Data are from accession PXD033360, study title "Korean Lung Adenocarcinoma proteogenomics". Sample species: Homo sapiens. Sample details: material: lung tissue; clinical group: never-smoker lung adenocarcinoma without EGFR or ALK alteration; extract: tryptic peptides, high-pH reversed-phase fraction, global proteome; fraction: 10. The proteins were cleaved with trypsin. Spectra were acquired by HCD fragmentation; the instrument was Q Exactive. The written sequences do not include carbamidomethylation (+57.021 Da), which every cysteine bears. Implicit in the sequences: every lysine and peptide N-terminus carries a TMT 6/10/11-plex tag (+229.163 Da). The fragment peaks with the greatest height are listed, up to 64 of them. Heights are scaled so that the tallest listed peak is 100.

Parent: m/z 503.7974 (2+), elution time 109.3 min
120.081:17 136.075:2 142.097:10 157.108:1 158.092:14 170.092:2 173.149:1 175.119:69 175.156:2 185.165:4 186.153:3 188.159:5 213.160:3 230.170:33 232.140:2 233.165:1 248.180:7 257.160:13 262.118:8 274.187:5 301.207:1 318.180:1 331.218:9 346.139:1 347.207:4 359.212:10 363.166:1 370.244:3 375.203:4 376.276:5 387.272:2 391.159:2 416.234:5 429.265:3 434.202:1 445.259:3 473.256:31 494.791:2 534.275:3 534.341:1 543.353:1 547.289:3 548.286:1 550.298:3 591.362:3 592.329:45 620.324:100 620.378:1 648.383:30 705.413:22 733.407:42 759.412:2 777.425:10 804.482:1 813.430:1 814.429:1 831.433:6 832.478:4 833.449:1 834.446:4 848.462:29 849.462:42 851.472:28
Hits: {"EGGFIVR": "99%"}
PTMs: only the fixed ones
Error: -0.8 ppm
Matched intensity: 72%
Bond coverage: 6 of 6
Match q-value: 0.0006
From protein: Tyrosine-protein kinase BTK (BTK, Q06187)
Residues: 301-307
Taxon: Homo sapiens
Observed mass: 1005.580 Da
Peak assignments: b4 at 620.32 | y1 at 175.12 | a4 at 592.33 | b5 at 733.41 | whole tag at 230.17 | b3 at 473.26 | y6 at 648.38 | a5 at 705.41 | immonium F at 120.08 | y1-NH3 at 158.09 | y2-NH3 at 257.16 | b1 at 359.21 | a1 at 331.22 | int GGF at 262.12 | y2 at 274.19 | b2 at 416.23 | int GGFI at 375.20 | b6 at 832.48 | int IV-CO at 185.17 | y5 at 591.36 | y3-NH3 at 370.24 | a3 at 445.26 | int IV at 213.16 | y3 at 387.27 | p-H2O 2+ at 494.79 | y4 at 534.34 | a6 at 804.48 | int GFI at 318.18 | y1-H2O at 157.11